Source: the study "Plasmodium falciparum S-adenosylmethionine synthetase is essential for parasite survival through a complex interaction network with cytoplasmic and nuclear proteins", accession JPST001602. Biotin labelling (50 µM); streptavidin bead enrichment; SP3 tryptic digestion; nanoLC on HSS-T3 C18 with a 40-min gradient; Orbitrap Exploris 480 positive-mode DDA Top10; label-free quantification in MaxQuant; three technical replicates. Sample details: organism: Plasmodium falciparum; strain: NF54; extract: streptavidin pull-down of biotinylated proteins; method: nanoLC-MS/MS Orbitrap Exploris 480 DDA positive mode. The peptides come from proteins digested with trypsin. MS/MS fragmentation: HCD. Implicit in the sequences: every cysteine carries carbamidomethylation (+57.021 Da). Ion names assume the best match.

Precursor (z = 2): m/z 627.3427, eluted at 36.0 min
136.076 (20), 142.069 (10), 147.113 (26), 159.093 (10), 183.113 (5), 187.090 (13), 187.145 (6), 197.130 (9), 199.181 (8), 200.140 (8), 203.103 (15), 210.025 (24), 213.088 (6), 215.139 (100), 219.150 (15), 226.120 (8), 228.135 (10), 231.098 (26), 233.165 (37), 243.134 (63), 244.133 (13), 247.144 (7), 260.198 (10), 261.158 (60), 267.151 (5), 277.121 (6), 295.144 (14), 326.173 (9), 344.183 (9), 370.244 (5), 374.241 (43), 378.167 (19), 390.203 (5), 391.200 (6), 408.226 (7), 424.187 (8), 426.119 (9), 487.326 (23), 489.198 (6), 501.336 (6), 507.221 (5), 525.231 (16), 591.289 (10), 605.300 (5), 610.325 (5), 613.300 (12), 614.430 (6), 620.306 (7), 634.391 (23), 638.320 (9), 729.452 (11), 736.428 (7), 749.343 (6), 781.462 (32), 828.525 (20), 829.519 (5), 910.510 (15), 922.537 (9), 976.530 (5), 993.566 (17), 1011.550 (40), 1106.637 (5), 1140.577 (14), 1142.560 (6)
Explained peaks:
- 147.113: y1 +K
- 261.158: y2 +N
- 374.241: y3 +L
- 487.326: y4 +I
- 634.391: y5 +F
- 781.462: y6 +F
- 910.510: y7 +E
- 1011.550: y8 +T
- 1140.577: y9 +E
- 243.134: b2 +LE
- 344.183: b3 +T
- 244.133: y2-NH3
- 326.173: b3-H2O
- 749.343: b6-H2O
- 215.139: a2
- 200.140: int. LN-CO
- 203.103: int. ET-CO
- 213.088: int. ET-H2O
- 228.135: int. LN
- 231.098: int. ET
- 267.151: int. FF-CO
- 277.121: int. EF
- 295.144: int. FF
- 378.167: int. TEF
- 408.226: int. FFI
- 424.187: int. EFF
Candidate peptides: {"LETEFFILNK": "confident"}
Mods: none; Monoisotopic mass: 1252.6703 Da; Error: +0.4 ppm; Explained intensity: 61%; Cleavages seen: 9 of 9; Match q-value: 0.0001; Neutral mass: 1252.671 Da; Order not fixed by the main ion series: none